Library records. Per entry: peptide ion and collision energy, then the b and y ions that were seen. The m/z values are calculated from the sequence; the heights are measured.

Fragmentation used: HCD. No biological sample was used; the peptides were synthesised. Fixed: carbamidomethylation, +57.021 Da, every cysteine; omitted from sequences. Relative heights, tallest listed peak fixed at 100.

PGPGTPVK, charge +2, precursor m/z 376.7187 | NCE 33
343.234 [100] (y3)
655.377 [89] (y7)
147.113 [60] (y1)
598.356 [44] (y6)
155.081 [42] (b2)
299.682 [35] (y6^2)
410.203 [34] (b5)
501.303 [20] (y5)
309.156 [15] (b4)
246.181 [10] (y2)
444.282 [10] (y4)
507.256 [4] (b6)
606.325 [2] (b7)

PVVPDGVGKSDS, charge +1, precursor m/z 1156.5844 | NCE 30
861.395 [100] (y9)
649.315 [29] (y7)
493.225 [19] (y5)
960.463 [16] (y10)
664.366 [15] (b7)
197.128 [13] (b2)
296.197 [13] (b3)
1051.542 [10] (b11)
565.298 [8] (b6)
849.483 [8] (b9)
436.204 [7] (y4)
936.515 [5] (b10)
592.294 [4] (y6)
721.388 [4] (b8)
508.277 [3] (b5)
764.342 [2] (y8)

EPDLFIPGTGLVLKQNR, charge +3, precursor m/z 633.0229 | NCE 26
591.851 [100] (y11^2)
648.393 [38] (y12^2)
721.928 [20] (y13^2)
757.468 [4] (y6)
658.399 [3] (y5)
835.983 [3] (y15^2)
543.325 [2] (y10^2)
545.315 [2] (y4)
1182.695 [2] (y11)
417.220 [1] (y3)
778.470 [1] (y14^2)

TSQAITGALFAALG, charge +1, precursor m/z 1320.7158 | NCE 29
730.373 [100] (b8)
843.457 [75] (b9)
1061.563 [52] (b11)
388.183 [44] (b4)
1132.600 [44] (b12)
990.525 [38] (b10)
501.267 [33] (b5)
602.314 [16] (b6)
659.336 [15] (b7)
317.146 [11] (b3)
1245.684 [7] (b13)
820.456 [5] (y9)
478.266 [2] (y5)

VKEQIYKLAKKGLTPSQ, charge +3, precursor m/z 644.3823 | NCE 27
852.488 [100] (y15^2)
800.993 [65] (b14^2)
147.076 [61] (y1)
331.161 [61] (y3)
893.035 [48] (b16^2)
228.171 [22] (b2)
234.108 [17] (y2)
787.967 [17] (y14^2)
916.536 [13] (y16^2)
357.213 [9] (b3)
432.209 [9] (y4)
750.469 [9] (b13^2)
849.519 [9] (b15^2)
858.504 [9] (y8)
929.541 [9] (y9)
521.816 [4] (y10^2)
598.356 [4] (b5)
601.369 [4] (b10^2)
665.416 [4] (b11^2)
667.396 [4] (y12^2)
723.938 [4] (y13^2)
730.409 [4] (y7)
761.419 [4] (b6)
889.514 [4] (b7)
1042.625 [4] (y10)

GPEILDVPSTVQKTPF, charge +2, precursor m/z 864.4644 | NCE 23
263.139 [100] (y2)
724.388 [52] (b7)
1004.541 [50] (y9)
1465.790 [27] (b14)
733.398 [21] (b14^2)
284.124 [14] (b3)
397.208 [14] (b4)
510.292 [13] (b5)
625.319 [12] (b6)
1218.636 [11] (y11)
364.187 [10] (y3)
492.282 [10] (y4)
620.340 [8] (y5)
1331.721 [8] (y12)
1103.609 [7] (y10)
719.409 [5] (y6)
781.925 [4] (b15^2)
1108.589 [4] (b11)
1364.742 [4] (b13)
1236.647 [3] (b12)
155.081 [2] (b2)
1444.805 [2] (y13)
820.456 [1] (y7)
821.440 [1] (b8)
907.488 [1] (y8)
908.472 [1] (b9)
1009.520 [1] (b10)

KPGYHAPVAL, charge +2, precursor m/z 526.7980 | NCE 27
461.251 [100] (b9^2)
425.732 [95] (b8^2)
654.336 [51] (b6)
850.457 [38] (b8)
376.198 [30] (b7^2)
203.139 [28] (y2)
399.260 [24] (y4)
924.494 [19] (y9)
921.494 [18] (b9)
132.102 [16] (y1)
583.299 [10] (b5)
327.672 [7] (b6^2)
470.297 [5] (y5)
226.155 [4] (b2)
462.751 [4] (y9^2)
827.441 [4] (y8)
446.240 [3] (b4)
607.356 [3] (y6)
302.207 [2] (y3)
751.389 [2] (b7)

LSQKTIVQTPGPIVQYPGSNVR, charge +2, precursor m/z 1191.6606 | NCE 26
1383.738 [100] (y13)
999.583 [63] (b9)
629.337 [46] (y6)
1484.786 [33] (y14)
770.477 [31] (b7)
671.409 [28] (b6)
898.536 [26] (b8)
1612.844 [22] (y15)
558.325 [19] (b5)
792.400 [19] (y7)
920.458 [16] (y8)
1019.527 [16] (y9)
175.119 [11] (y1)
1926.044 [10] (y18)
1027.573 [9] (y19^2)
1711.913 [9] (y16)
1229.664 [8] (y11)
1590.921 [8] (b15)
457.277 [7] (b4)

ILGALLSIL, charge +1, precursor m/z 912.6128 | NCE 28
355.234 [100] (b4)
468.318 [86] (b5)
668.434 [41] (b7)
581.402 [22] (b6)
781.518 [16] (b8)
245.186 [15] (y2)
227.175 [8] (b2)
284.197 [8] (b3)
558.386 [5] (y5)
445.302 [4] (y4)

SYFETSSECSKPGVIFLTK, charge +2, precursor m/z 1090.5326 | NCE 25
874.540 [100] (y8)
508.313 [42] (y4)
827.429 [42] (y15^2)
1249.697 [39] (y11)
965.485 [34] (y17^2)
248.160 [33] (y2)
1306.526 [22] (b11)
1552.804 [22] (y14)
361.245 [19] (y3)
621.397 [11] (y5)
1002.635 [11] (y9)
1465.772 [11] (y13)
891.951 [9] (y16^2)
931.368 [8] (b8)
1672.752 [8] (b15)
251.103 [7] (b2)
398.171 [7] (b3)
527.214 [7] (b4)
1378.740 [7] (y12)
1559.668 [7] (b14)

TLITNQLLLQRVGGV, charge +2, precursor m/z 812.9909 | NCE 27
215.139 [100] (b2)
728.441 [99] (y7)
841.525 [87] (y8)
615.357 [74] (y6)
487.299 [70] (y5)
954.609 [57] (y9)
1297.759 [57] (y12)
647.896 [37] (b11^2)
1196.711 [33] (y11)
328.223 [32] (b3)
1082.668 [29] (y10)
784.456 [25] (b7)
671.372 [23] (b6)
429.271 [19] (b4)
331.198 [18] (y4)
697.430 [18] (b12^2)
897.540 [17] (b8)
705.925 [16] (y13^2)
1410.843 [15] (y13)
1294.784 [14] (b11)
649.383 [9] (y12^2)
232.129 [8] (y3)
543.314 [8] (b5)
1010.624 [8] (b9)
725.941 [7] (b13^2)
175.108 [5] (y2)
754.451 [5] (b14^2)
1138.683 [5] (b10)
1393.853 [5] (b12)
541.838 [3] (y10^2)
598.859 [3] (y11^2)
118.086 [2] (y1)

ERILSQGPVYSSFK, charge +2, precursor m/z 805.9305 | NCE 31
784.431 [100] (b7)
294.181 [45] (y2)
147.113 [44] (y1)
980.552 [43] (b9)
468.245 [34] (y4)
631.309 [33] (y5)
381.213 [27] (y3)
1143.616 [27] (b10)
1317.680 [25] (b12)
512.319 [20] (b4)
727.410 [19] (b6)
1464.748 [16] (b13)
286.151 [13] (b2)
1230.648 [13] (b11)
827.430 [11] (y7)
741.409 [10] (y13^2)
490.780 [9] (b9^2)
884.451 [9] (y8)
572.311 [8] (b10^2)
606.817 [6] (y11^2)
1099.542 [6] (y10)
441.246 [4] (b8^2)